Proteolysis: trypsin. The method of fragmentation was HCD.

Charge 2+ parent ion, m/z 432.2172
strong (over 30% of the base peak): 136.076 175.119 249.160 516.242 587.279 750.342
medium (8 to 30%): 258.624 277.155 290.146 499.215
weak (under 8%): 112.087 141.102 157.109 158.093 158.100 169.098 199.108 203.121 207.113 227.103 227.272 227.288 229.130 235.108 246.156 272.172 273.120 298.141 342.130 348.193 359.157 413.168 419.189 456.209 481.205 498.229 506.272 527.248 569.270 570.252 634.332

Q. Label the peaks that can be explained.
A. y1 175.119, y2 290.146, y3 419.189, y4 516.242, y4++ 258.624, y5 587.279, y6 750.342, b2 277.155, b3 348.193, y1-H2O 157.109, y1-NH3 158.093, y2-NH3 273.120, y4-H2O 498.229, y4-NH3 499.215, y5-H2O 569.270, y5-NH3 570.252, a2 249.160, int AP-CO 141.102, int AP 169.098, int PE-CO 199.108, int YA-CO 207.113, int PE 227.103, int YA 235.108, int APE 298.141, int PED 342.130, int APED 413.168, immonium R-NH3 112.087, immonium Y 136.076

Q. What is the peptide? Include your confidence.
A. LYAPEDR [very high]

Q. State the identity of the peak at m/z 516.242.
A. It is y4 at m/z 516.242: the last 4 residues (PEDR), charge 1+.